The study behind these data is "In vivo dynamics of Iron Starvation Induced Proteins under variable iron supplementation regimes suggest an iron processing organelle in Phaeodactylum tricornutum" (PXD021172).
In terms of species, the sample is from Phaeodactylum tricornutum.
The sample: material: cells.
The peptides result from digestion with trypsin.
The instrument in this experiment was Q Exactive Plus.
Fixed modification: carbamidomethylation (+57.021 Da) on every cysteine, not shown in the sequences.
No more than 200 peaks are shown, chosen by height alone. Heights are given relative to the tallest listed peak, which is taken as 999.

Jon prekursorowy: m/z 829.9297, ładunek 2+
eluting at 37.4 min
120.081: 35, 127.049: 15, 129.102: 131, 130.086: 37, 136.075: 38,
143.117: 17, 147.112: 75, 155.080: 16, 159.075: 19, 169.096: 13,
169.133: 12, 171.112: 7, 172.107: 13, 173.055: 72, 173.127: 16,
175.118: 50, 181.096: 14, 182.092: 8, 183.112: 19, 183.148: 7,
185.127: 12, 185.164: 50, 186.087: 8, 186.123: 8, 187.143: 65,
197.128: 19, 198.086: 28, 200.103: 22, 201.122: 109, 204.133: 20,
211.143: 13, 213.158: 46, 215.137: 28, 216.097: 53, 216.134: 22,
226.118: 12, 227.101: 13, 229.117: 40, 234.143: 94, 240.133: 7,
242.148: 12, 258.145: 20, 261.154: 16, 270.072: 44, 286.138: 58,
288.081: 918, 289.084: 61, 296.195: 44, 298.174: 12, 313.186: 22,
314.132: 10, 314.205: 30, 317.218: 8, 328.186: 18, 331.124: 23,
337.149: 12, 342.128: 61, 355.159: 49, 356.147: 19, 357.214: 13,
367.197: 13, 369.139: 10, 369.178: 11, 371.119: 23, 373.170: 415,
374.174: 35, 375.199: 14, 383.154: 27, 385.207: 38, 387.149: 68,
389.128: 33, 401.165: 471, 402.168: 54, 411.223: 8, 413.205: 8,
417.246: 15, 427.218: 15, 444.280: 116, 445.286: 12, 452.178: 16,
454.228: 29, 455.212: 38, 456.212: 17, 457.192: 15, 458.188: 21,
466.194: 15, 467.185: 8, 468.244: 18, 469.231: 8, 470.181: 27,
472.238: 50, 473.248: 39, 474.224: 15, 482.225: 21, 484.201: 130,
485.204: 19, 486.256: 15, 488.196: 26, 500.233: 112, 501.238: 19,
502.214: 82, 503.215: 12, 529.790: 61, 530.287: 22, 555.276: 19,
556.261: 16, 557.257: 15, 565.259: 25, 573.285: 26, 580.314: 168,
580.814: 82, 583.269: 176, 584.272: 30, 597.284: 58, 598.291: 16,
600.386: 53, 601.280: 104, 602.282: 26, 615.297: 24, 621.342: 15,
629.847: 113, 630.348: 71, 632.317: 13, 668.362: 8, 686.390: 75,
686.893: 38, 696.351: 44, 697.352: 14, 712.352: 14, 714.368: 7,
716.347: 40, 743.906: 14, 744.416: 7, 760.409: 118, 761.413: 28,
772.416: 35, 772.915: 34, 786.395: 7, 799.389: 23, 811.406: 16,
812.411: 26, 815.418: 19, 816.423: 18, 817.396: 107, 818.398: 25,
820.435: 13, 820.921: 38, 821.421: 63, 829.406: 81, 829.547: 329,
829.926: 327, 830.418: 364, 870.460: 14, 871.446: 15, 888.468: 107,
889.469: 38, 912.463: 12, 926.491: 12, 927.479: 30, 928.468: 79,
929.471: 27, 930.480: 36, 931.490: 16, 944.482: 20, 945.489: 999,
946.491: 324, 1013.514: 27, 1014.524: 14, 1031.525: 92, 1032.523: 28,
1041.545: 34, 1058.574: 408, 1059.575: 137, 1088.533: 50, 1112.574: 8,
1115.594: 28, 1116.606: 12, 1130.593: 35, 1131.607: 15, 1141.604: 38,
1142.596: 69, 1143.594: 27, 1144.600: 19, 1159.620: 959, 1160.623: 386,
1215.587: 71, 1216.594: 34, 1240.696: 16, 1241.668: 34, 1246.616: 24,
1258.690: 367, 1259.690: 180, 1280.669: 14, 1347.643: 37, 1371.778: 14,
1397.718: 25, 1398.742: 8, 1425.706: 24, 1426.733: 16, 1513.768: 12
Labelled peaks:
129.102  y1-H2O
130.086  y1-NH3
143.117  internal IG-CO
147.112  y1
171.112  internal IG
173.055  b2
173.127  internal VT-CO
183.112  internal VT-H2O
183.148  internal PL-CO
185.164  internal IV-CO
186.087  internal GQ
187.143  internal TI-CO
197.128  internal TI-H2O
201.122  internal VT
211.143  internal PL
213.158  internal IV
215.137  internal TI
216.134  y2-H2O
229.117  internal DI
234.143  y2
270.072  b3-H2O
286.138  internal GDI
288.081  b3
289.084  b3 M+1
296.195  internal IVT-H2O
298.174  internal PLS
314.205  internal IVT
328.186  internal DIV
373.170  a4
374.174  a4 M+1
383.154  b4-H2O
385.207  internal GDIV
401.165  b4
402.168  b4 M+1
444.280  y4
445.286  y4 M+1
472.238  a5
473.248  y8^2+
482.225  b5-H2O
500.233  b5
501.238  b5 M+1
502.214  internal GQCR
503.215  internal GQCR M+1
529.790  y9^2+
530.287  y9^2+ M+1
573.285  a6
580.314  y10^2+
580.814  y10^2+ M+1
583.269  b6-H2O
584.272  b6-H2O M+1
601.280  b6
602.282  b6 M+1
629.847  y11^2+
630.348  y11^2+ M+1
686.390  y12^2+
686.893  y12^2+ M+1
696.351  b7-H2O
697.352  b7-H2O M+1
714.368  b7
743.906  y13^2+
760.409  y6
761.413  y6 M+1
772.416  y14^2+
772.915  y14^2+ M+1
820.921  precursor-H2O^2+
821.421  precursor-NH3^2+
829.926  precursor^2+
870.460  y7-H2O
871.446  y7-NH3
888.468  y7
889.469  y7 M+1
927.479  y8-H2O
928.468  y8-NH3
929.471  y8-NH3 M+1
945.489  y8
946.491  y8 M+1
1041.545  y9-NH3
1058.574  y9
1059.575  y9 M+1
1141.604  y10-H2O
1142.596  y10-NH3
1143.594  y10-NH3 M+1
1144.600  y10-NH3 M+2
1159.620  y10
1160.623  y10 M+1
1241.668  y11-NH3
1258.690  y11
1259.690  y11 M+1
1371.778  y12
1397.718  a13
1425.706  b13
ID: DGDIVTIGQCRPLSK, very high, 99%
Elemental formula: C69H119N21O24S
Error: -0.5 ppm
Bonds covered: 12 of 14
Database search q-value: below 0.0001
Neutral mass: 1657.845 Da
Order not fixed by the main ion series: C10-R11, P12-L13